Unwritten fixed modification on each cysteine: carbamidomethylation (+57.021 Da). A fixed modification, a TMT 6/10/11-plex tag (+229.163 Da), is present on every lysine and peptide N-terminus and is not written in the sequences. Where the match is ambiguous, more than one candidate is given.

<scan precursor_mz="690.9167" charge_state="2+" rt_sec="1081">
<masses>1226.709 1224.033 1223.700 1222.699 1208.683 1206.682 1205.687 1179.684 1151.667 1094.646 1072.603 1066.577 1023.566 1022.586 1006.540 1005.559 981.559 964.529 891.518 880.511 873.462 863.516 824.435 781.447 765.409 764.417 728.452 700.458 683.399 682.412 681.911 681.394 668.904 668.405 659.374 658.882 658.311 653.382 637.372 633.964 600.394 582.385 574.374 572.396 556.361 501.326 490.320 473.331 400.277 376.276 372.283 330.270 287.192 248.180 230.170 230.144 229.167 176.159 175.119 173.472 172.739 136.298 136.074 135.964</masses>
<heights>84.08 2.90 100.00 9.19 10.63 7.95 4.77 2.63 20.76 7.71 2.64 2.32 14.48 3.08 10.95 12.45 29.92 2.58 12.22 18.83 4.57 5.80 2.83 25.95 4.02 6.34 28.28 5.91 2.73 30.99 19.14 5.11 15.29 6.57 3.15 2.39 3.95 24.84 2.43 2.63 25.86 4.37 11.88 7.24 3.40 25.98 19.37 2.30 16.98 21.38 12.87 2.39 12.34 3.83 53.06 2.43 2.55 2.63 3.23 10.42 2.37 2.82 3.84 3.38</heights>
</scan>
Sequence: GLTVQYNK, near certain, 99%
Molecular formula: C57[13C]8H107N13[15N]2O17; Mass error: +0.7 ppm; Cleavages seen: 7 of 7; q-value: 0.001; Taxon: Chlamydomonas reinhardtii
Interpreted peaks: 376.28 (y1), 490.32 (y2), 653.38 (y3), 781.45 (y4), 880.51 (y5), 981.56 (y6), 1094.65 (y7), 287.19 (b1), 400.28 (b2), 501.33 (b3), 600.39 (b4), 728.45 (b5), 891.52 (b6), 1005.56 (b7), 764.42 (y4-NH3), 964.53 (y6-NH3), 582.39 (b4-H2O), 372.28 (a2), 473.33 (a3), 572.40 (a4), 700.46 (a5), 863.52 (a6), 681.91 (precursor-H2O++), 136.07 (imm(Y)), 230.17 (cleaved tag), 682.41 (precursor-H2O++ isotope)

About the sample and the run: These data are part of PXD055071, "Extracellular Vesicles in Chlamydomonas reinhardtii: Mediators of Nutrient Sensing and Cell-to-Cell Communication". This sample is of Chlamydomonas reinhardtii origin. Digestion was done with trypsin. The instrument was Orbitrap Fusion, and the fragmentation method was HCD.